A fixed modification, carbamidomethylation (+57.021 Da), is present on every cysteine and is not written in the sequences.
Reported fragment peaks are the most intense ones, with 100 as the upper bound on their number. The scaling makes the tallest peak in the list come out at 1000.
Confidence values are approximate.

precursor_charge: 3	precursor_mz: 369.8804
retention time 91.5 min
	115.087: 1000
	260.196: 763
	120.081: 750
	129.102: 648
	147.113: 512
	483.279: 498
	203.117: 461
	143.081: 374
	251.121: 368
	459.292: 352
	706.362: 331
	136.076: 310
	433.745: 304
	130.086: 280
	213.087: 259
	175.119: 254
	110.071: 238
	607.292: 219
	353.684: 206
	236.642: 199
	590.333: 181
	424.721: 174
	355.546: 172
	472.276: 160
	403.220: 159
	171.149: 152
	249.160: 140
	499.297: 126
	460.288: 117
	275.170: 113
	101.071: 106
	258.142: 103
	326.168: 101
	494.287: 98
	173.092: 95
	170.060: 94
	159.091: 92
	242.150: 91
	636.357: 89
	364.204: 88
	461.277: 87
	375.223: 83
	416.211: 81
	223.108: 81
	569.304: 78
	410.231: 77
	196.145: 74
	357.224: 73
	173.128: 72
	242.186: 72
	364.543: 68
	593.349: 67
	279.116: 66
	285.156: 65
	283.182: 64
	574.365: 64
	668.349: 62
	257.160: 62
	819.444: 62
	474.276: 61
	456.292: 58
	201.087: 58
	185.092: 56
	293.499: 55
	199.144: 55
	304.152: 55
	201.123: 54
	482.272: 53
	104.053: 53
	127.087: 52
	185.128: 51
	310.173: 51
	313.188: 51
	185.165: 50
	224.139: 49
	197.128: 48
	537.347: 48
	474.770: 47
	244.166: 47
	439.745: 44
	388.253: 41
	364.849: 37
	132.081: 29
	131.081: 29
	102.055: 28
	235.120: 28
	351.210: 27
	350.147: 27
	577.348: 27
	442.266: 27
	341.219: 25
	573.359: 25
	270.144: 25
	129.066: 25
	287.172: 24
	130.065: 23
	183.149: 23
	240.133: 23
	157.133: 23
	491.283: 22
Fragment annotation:
y1 +K: 147.113
y2 +L: 260.196
y3 +D: 375.223
y4 +P: 472.276
y4(2+): 236.642
y7(2+) +TRH: 433.745
y8(2+) +V: 483.279
b1 +(carb)-V: 143.081
b2 +V: 242.150
b4 +TR: 499.297
b5 +H: 636.357
b7(2+) +PD: 424.721
y1-H2O: 129.102
y1-NH3: 130.086
y2-H2O: 242.186
y8-H2O(2+): 474.276
y8-NH3(2+): 474.770
b2-H2O: 224.139
b4-NH3: 482.272
b7-NH3(2+): 416.211
a1: 115.087
precursor-NH3(3+): 364.204
int(PDL): 326.168
int(HPD): 350.147
int(VTR): 357.224
immonium H: 110.071
Sequences that fit:
1) (carb)-VVTRHPDLK: 99%
PTMs: carbamylation on the N-terminus | Chemical formula: C48H82N16O14 | Calculated mass: 1106.6196 Da | Precursor mass error: -0.2 ppm | Explained intensity: 45% | Backbone bonds with an ion: 7 of 8 | Taxon: Homo sapiens | Measured neutral mass: 1106.619 Da | Order not shown by the fragments: T3-R4

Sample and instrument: Organism: Homo sapiens. The sample: material: primary fallopian tube epithelial cells. For digestion, trypsin was used. Fragmentation = HCD.